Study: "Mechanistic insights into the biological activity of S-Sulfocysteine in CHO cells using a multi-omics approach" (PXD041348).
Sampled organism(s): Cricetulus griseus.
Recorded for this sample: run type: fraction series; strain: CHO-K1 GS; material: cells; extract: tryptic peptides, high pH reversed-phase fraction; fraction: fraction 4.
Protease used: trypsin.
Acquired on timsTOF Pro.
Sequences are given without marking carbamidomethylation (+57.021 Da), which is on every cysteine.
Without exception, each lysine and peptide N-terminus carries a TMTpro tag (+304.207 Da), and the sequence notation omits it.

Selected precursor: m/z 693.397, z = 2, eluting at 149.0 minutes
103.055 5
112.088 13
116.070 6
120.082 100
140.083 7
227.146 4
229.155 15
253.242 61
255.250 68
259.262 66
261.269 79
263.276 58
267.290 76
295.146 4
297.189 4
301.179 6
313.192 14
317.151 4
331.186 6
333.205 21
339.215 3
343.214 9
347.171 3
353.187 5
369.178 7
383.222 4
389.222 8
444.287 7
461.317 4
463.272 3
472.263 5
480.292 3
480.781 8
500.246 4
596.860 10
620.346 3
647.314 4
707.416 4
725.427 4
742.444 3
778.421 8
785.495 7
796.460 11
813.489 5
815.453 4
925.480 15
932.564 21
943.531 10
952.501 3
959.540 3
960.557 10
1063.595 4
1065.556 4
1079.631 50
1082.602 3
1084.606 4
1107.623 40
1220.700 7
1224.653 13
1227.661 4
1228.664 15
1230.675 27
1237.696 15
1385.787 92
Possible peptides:
1. RPPSAFFLF - more likely than not, 80%
Peak assignments:
103.055 5 n/a
112.088 13 imm. R-NH3
116.070 6 n/a
120.082 100 imm. F
140.083 7 n/a
227.146 4 n/a
229.155 15 n/a
253.242 61 n/a
255.250 68 n/a
259.262 66 n/a
261.269 79 n/a
263.276 58 n/a
267.290 76 n/a
295.146 4 n/a
297.189 4 n/a
301.179 6 n/a
313.192 14 n/a
317.151 4 n/a
331.186 6 n/a
333.205 21 n/a
339.215 3 n/a
343.214 9 n/a
347.171 3 n/a
353.187 5 n/a
369.178 7 n/a
383.222 4 n/a
389.222 8 n/a
444.287 7 n/a
461.317 4 b1+
463.272 3 n/a
472.263 5 n/a
480.292 3 n/a
480.781 8 b6++
500.246 4 internal PPSAF
596.860 10 n/a
620.346 3 n/a
647.314 4 internal PPSAFF
707.416 4 n/a
725.427 4 b4-NH3+
742.444 3 b4+
778.421 8 n/a
785.495 7 a5+
796.460 11 b5-NH3+
813.489 5 b5+
815.453 4 n/a
925.480 15 y8+
932.564 21 a6+
943.531 10 b6-NH3+
952.501 3 n/a
959.540 3 n/a
960.557 10 b6+
1063.595 4 n/a
1065.556 4 n/a
1079.631 50 a7+
1082.602 3 n/a
1084.606 4 n/a
1107.623 40 b7+
1220.700 7 b8+
1224.653 13 n/a
1227.661 4 n/a
1228.664 15 n/a
1230.675 27 n/a
1237.696 15 n/a
1385.787 92 parent+